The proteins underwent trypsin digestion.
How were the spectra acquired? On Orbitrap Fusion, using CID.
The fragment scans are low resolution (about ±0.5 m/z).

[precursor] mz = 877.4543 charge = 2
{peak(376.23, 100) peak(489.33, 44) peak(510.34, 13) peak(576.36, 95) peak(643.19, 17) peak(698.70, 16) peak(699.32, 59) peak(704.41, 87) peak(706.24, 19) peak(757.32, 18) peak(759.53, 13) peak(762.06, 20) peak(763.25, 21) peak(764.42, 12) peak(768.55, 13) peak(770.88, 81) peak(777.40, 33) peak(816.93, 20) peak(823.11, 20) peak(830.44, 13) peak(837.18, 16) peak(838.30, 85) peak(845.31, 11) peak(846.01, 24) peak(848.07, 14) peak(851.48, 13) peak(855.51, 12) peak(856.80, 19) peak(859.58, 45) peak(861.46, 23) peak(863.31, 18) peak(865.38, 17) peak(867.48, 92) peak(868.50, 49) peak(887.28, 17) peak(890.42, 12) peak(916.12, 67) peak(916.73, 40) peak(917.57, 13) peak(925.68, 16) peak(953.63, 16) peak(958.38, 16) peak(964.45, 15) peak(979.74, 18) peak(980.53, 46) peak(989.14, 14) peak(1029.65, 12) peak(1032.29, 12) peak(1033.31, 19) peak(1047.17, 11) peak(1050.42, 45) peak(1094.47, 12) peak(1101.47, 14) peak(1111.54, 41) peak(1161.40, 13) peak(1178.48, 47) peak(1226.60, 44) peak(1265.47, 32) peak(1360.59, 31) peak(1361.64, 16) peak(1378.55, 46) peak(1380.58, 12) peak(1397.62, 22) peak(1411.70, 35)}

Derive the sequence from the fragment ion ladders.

The precursor has m/z 877.4543 and charge 2+, which gives a neutral mass of 1752.894 Da.

In the y series, reading runs from the C-terminus and begins at water plus a proton (19.018):
y1 376.23: +357.21 = K(+229.16)
y2 489.33: +113.10 = L/I
y3 576.36: +87.03 = S
y4 704.41: +128.05 = Q
y5 867.48: +163.07 = Y
y6 980.53: +113.05 = L/I
y7 1111.54: +131.01 = M
y8 1226.60: +115.06 = D
y10 1411.70: +185.10 = a gap, perhaps A + N, or G + Q
End of the y ladder to MH+: 342.20 = a gap, perhaps R + W

Starting from a proton (1.007), the b series reads from the N-terminus:
b 643.19: +642.18 = a gap of unknown composition
b 887.28: +244.09 = a gap, perhaps D + E, or F + P, or L/I + M, or M(+15.99) + P
b 1050.42: +163.14 = Y
b 1178.48: +128.06 = Q
b 1265.47: +86.99 = S
b 1378.55: +113.08 = L/I
How far from the last b ion to MH+ minus water? 357.34 = K(+229.16)

Sequence with mass gaps: [342.20][185.10]DMLYQSLK[+229.1629]. I and L are not distinguished.

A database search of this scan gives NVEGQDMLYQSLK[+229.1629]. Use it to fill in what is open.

342.20 = NVE (calculated 342.154)
185.10 = GQ (calculated 185.080)
Peptide mass: 1752.892 Da (calculated).

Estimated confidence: 99%
Ion assignments:
376.23: y1
489.33: y2
576.36: y3
643.19: b6
704.41: y4
706.24: y10^2+
757.32: b7-NH3
770.88: y11^2+
867.48: y5
887.28: b8
980.53: y6
1033.31: b9-NH3
1050.42: b9
1111.54: y7
1161.40: b10-NH3
1178.48: b10
1226.60: y8
1265.47: b11
1360.59: b12-H2O
1361.64: b12-H2O isotope
1378.55: b12
1411.70: y10